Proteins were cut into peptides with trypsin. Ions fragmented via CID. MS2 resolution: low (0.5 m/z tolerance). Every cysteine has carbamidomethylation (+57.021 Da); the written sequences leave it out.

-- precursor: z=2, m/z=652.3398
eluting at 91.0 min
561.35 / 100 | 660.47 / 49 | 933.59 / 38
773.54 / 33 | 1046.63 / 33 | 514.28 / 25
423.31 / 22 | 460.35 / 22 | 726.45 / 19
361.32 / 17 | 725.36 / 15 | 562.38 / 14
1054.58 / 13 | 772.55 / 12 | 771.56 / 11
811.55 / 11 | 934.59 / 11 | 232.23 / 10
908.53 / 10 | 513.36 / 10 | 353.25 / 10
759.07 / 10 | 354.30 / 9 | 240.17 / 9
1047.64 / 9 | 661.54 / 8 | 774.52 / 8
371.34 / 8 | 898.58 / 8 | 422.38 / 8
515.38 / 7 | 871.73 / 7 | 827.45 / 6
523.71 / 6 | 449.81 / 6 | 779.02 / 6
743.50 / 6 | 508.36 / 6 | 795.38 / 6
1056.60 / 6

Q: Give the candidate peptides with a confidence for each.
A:
* QEICLVTVEGR (99%)

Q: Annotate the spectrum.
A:
232.23	y2
361.32	y3
460.35	y4
561.35	y5
660.47	y6
773.54	y7
933.59	y8
1046.63	y9
371.34	b3
743.50	b6
240.17	b2-H2O
353.25	b3-H2O
513.36	b4-H2O
514.28	b4-NH3
725.36	b6-H2O
726.45	b6-NH3
827.45	b7-NH3
1054.58	b9-H2O
515.38	b4-NH3 M+1
562.38	y5 M+1
661.54	y6 M+1
774.52	y7 M+1
934.59	y8 M+1
1047.64	y9 M+1

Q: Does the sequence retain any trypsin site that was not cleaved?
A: Missed cleavages: none.

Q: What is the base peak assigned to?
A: m/z 561.35 is y5: the last 5 residues (TVEGR), charge 1+.